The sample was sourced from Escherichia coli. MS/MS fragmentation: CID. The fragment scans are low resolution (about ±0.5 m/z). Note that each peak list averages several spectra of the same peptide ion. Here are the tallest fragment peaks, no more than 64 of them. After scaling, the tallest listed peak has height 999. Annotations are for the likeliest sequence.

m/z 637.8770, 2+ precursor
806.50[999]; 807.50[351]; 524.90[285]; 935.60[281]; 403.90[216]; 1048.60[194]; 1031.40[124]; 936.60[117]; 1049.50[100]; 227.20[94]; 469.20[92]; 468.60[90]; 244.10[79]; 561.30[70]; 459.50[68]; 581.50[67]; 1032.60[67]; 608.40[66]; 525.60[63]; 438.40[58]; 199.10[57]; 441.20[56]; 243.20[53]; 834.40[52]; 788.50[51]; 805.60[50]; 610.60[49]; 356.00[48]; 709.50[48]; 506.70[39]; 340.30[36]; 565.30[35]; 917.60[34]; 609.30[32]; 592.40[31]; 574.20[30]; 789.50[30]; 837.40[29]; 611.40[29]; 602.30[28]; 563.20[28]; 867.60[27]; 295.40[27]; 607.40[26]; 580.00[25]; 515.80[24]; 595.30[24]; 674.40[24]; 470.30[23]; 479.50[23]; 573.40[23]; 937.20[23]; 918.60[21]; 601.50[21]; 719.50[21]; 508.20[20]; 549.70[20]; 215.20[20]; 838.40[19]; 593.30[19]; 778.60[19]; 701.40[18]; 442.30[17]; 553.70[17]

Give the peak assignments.
a2 at 199.10, b2 at 227.20, y2 at 244.10, b3 at 340.30, y8++ at 403.90, y4 at 438.40, y9++ at 468.60, b4 at 469.20, b4 isotope at 470.30, y10++ at 524.90, y6 at 608.40, y6 isotope at 609.30, y7 at 709.50, y8-H2O at 788.50, y8 at 806.50, y8 isotope at 807.50, b8 at 837.40, b8 isotope at 838.40, y9-H2O at 917.60, y9 at 935.60, y9 isotope at 936.60, b10 or y10-NH3 at 1031.40, y10 at 1048.60, y10 isotope at 1049.50

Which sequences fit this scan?
LLIEPTGLGHPK, probability 99%

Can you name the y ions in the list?
y2, y4, y6, y7, y8, y9 and y10.

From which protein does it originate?
Zinc chaperone YeiR (yeiR, P33030), residues 88 to 99.